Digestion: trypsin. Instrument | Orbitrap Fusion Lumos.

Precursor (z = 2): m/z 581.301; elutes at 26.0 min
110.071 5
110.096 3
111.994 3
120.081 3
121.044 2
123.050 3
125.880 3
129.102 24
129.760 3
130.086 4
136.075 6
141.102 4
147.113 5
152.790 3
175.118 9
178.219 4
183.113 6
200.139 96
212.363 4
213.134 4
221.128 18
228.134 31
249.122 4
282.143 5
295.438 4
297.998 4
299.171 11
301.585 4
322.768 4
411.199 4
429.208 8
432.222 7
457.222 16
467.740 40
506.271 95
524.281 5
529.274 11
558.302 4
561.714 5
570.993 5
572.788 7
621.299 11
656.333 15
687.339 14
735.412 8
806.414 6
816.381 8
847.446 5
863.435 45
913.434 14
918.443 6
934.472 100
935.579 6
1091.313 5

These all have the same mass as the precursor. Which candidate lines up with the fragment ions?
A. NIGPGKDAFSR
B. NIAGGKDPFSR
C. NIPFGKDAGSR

B, i.e. NIAGGKDPFSR. Matched ions (b and y): 5 for A, 12 for B and 6 for C.

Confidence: 0.99
Peak annotations: 120.081 immonium F | 175.118 y1 | 200.139 a2 | 228.134 b2 | 282.143 b3-NH3 | 299.171 b3 | 432.222 y8++ | 467.740 y9++ | 506.271 y4 | 524.281 y10++ | 572.788 p-NH3++ | 621.299 y5 | 656.333 b7 | 806.414 y7 | 863.435 y8 | 934.472 y9